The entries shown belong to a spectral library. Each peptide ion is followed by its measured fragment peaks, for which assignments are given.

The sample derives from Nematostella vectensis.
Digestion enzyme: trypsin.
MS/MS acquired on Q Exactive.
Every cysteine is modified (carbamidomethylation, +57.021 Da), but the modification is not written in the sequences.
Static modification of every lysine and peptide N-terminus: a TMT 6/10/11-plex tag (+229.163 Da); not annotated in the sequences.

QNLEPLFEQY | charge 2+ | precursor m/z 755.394
101.071 [9] immonium Q;
102.055 [10] immonium E;
120.080 [53] immonium F;
136.075 [8] immonium Y;
147.076 [3];
165.054 [3];
182.080 [16] y1;
183.148 [14] internal-PL-CO;
195.075 [1];
211.143 [18] internal-PL;
212.102 [3];
223.070 [2];
227.101 [1] internal-EP;
229.081 [1];
230.169 [6] intact tag;
233.164 [2] internal-LF-CO;
240.097 [16] internal-EQ-H2O;
247.106 [10];
249.122 [11] internal-FE-CO;
258.107 [5] internal-EQ;
261.158 [1] internal-LF;
270.669 [1];
277.117 [16] internal-FE;
279.183 [2];
292.128 [27] y2-H2O;
293.180 [4];
294.143 [2];
310.138 [5] y2;
330.215 [1];
330.232 [3] a1;
358.138 [2];
358.227 [10] b1;
404.143 [5];
405.175 [3] internal-FEQ;
406.227 [4];
422.153 [2] y3-NH3;
444.275 [2] a2;
459.258 [2];
472.269 [21] b2;
487.253 [5] internal-EPLF;
504.280 [1];
557.358 [11] a3;
585.353 [26] b3;
615.311 [2] internal-PLFEQ;
686.400 [15] a4;
696.384 [2] b4-H2O;
697.368 [3] b4-NH3;
713.392 [2];
714.395 [100] b4;
811.447 [14] b5;
896.535 [14] a6;
906.519 [2] b6-H2O;
924.530 [35] b6;
1043.603 [6] a7;
1071.599 [7] b7;
1172.644 [1] a8;
1200.641 [4] b8
Estimated confidence: high, 99%